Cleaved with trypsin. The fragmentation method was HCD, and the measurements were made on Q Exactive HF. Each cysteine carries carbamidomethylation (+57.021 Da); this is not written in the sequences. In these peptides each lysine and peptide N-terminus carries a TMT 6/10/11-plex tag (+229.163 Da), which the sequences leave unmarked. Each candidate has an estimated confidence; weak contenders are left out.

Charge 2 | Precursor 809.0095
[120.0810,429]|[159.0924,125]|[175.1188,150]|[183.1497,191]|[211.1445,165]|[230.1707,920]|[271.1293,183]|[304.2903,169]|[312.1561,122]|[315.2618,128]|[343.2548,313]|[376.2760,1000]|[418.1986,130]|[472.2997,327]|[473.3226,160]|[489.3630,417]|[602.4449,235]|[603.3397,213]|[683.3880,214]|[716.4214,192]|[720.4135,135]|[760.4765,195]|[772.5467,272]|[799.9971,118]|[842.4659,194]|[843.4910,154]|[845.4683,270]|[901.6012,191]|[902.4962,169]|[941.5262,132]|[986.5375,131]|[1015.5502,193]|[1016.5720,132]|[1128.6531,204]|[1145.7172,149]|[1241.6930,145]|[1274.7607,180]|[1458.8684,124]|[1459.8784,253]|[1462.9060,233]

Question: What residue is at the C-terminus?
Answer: Lysine (K).

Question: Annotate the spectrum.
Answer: 376.2760 (y1 +K), 489.3630 (y2 +L), 602.4449 (y3 +L), 772.5467 (y5 +GI), 901.6012 (y6 +E), 1145.7172 (y8 +ML), 1274.7607 (y9 +E), 343.2548 (b1 +L), 472.2997 (b2 +E), 603.3397 (b3 +M), 716.4214 (b4 +L), 845.4683 (b5 +E), 902.4962 (b6 +G), 1128.6531 (b8 +IL), 315.2618 (a1), 799.9971 (precursor-H2O(2+)), 230.1707 (intact tag)

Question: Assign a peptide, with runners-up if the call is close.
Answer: LEMLEGILLK
Posterior probability: 99%
Alternatives: none in contention

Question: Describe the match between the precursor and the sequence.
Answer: The calculated m/z equals 809.0067; accordingly, the error equals +3.5 ppm.

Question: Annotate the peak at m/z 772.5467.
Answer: m/z 772.5467: y5, the last 5 residues (GILLK), charge 1+.